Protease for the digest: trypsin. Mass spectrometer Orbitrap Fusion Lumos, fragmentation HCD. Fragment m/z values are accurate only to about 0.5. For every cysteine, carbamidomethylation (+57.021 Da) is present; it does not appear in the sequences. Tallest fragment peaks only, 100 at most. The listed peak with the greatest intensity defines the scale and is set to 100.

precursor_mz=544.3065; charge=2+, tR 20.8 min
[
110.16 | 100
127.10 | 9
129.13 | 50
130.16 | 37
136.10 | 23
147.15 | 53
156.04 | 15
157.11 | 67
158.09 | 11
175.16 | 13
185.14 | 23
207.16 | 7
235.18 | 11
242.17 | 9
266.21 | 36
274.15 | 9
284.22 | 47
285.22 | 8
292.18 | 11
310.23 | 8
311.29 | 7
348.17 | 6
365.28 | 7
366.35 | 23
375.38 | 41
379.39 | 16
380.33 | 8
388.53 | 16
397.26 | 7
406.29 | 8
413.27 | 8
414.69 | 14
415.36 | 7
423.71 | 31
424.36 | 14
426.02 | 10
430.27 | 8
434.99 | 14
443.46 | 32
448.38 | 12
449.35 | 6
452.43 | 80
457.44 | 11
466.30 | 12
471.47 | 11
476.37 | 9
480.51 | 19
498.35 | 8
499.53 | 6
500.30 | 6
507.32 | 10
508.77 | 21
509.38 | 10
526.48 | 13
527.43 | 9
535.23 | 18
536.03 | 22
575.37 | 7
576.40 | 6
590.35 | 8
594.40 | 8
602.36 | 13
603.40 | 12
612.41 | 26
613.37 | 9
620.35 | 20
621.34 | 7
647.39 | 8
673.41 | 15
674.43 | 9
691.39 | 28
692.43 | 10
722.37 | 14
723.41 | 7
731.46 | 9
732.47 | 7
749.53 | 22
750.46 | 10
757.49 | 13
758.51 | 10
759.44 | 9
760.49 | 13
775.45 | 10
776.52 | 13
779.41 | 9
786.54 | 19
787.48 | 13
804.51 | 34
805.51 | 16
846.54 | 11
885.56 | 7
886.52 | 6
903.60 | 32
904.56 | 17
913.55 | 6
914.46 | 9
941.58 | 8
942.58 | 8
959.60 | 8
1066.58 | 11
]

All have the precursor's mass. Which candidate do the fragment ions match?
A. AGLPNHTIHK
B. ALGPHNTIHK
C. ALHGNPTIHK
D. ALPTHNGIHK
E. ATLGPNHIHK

Pick B, ALGPHNTIHK. How many b and y ions match? 18 for A, 20 for B, 14 for C, 11 for D and 8 for E.

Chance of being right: 99%
Annotated peaks: 110.16 immonium H, 129.13 y1-H2O, 147.15 y1, 157.11 a2, 185.14 b2, 242.17 b3, 266.21 y2-H2O, 284.22 y2, 375.38 y6^2+, 397.26 y3, 423.71 y7^2+, 452.43 y8^2+, 476.37 b5, 498.35 y4, 535.23 parent-H2O^2+, 590.35 b6, 594.40 y5-H2O, 612.41 y5, 613.37 y5 13C, 673.41 b7-H2O, 691.39 b7, 692.43 b7 13C, 731.46 y6-H2O, 749.53 y6, 750.46 y6 13C, 786.54 b8-H2O, 804.51 b8, 805.51 b8 13C, 846.54 y7, 885.56 y8-H2O, 903.60 y8, 904.56 y8 13C, 913.55 a9, 941.58 b9